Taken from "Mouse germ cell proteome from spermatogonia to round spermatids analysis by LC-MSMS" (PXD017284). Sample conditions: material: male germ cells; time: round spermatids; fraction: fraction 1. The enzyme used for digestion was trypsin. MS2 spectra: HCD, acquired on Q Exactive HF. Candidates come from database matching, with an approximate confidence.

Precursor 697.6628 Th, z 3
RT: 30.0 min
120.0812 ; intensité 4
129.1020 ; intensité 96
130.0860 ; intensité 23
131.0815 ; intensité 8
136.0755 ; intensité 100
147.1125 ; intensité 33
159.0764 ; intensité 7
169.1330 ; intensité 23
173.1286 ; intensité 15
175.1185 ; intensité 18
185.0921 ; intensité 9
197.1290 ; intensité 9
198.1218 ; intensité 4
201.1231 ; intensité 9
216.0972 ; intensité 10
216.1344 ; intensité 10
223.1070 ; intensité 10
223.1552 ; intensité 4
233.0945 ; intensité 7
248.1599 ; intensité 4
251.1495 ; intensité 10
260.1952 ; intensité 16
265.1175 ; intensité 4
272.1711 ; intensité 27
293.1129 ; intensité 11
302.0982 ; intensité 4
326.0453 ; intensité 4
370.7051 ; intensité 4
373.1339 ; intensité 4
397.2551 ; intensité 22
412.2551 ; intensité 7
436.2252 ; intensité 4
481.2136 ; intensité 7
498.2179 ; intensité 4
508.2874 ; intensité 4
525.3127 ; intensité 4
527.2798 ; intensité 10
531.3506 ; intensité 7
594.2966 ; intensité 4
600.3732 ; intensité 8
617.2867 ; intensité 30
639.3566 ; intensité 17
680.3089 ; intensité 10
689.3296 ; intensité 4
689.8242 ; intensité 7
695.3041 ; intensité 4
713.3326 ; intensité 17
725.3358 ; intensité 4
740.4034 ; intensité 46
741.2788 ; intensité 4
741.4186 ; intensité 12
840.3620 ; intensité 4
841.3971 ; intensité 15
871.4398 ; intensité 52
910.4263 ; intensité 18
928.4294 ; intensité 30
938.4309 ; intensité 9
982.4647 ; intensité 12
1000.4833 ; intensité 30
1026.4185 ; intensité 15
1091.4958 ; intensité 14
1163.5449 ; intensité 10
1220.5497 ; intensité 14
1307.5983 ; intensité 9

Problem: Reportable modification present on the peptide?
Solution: Yes, this peptide has deamidation on N5.

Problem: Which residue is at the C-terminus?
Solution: Lysine, written K.

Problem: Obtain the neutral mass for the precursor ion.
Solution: First m/z − 1.00728, then × 3: 2089.967 Da.

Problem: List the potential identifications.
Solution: KSPVN[Deamidated]GEAGSYEMTNQHIK
Conf.: 0.99
Other candidates: n/a

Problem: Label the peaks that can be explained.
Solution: {"129.1020": "y1-H2O", "130.0860": "y1-NH3", "136.0755": "immonium Y", "147.1125": "y1", "169.1330": "int PV-CO", "185.0921": "int SP", "197.1290": "int PV", "198.1218": "b2-H2O", "216.0972": "int TN", "216.1344": "b2", "223.1552": "int HI-CO", "233.0945": "int MT", "251.1495": "int HI", "260.1952": "y2", "265.1175": "int YE-CO", "293.1129": "int YE", "302.0982": "int N[Deamidated]GE", "370.7051": "y6++", "373.1339": "int N[Deamidated]GEA", "397.2551": "y3", "412.2551": "b4", "436.2252": "y7++", "481.2136": "int TNQH", "498.2179": "int PVN[Deamidated]GE", "508.2874": "y4-NH3", "525.3127": "y4", "527.2798": "b5", "617.2867": "y10-NH3++", "639.3566": "y5", "689.8242": "y12++", "713.3326": "b7", "740.4034": "y6", "840.3620": "y15++", "841.3971": "b9", "871.4398": "y7", "910.4263": "b10-H2O", "928.4294": "b10", "938.4309": "y17++", "982.4647": "y8-H2O", "1000.4833": "y8", "1091.4958": "b11", "1163.5449": "y9", "1220.5497": "b12", "1307.5983": "y11"}

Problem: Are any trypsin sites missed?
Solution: 1 missed: after K1.

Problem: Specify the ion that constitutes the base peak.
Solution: m/z 136.0755, ion immonium Y, the immonium ion of tyrosine.

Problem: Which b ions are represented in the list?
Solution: b2, b4, b5, b7, b9, b10, b11 and b12.